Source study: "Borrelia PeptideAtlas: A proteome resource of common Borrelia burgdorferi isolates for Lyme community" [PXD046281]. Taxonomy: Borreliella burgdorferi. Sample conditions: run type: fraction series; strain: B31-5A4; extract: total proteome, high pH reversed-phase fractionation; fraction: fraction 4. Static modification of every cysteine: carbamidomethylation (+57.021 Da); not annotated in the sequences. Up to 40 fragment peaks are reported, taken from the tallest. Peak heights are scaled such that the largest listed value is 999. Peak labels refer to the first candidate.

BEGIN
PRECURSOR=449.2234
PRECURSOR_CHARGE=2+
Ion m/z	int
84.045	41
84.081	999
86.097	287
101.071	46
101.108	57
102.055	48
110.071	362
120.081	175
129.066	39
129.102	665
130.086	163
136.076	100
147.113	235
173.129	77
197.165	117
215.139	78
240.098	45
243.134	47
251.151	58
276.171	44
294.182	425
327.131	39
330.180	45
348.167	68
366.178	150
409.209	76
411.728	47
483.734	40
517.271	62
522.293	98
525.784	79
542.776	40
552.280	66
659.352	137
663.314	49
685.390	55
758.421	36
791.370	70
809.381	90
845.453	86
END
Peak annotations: y1 +K 147.113, y2 +F 294.182, y3 +N[Deamidated] 409.209, y4 +L 522.293, y1-18 129.102, y1-17 130.086, y2-18 276.171, a1 102.055, a3 348.167, E-18 immonium 84.045, K-17 immonium 84.081, L/I immonium 86.097, K immonium 101.108, F immonium 120.081
Leading candidate: EVM[Oxidation]LN[Deamidated]FK - 99%
Elemental formula: C40H64N8O13S; Monoisotopic mass: 896.4314 Da; Precursor mass error: +1.0 ppm; Stretches of unproven order: E1-M3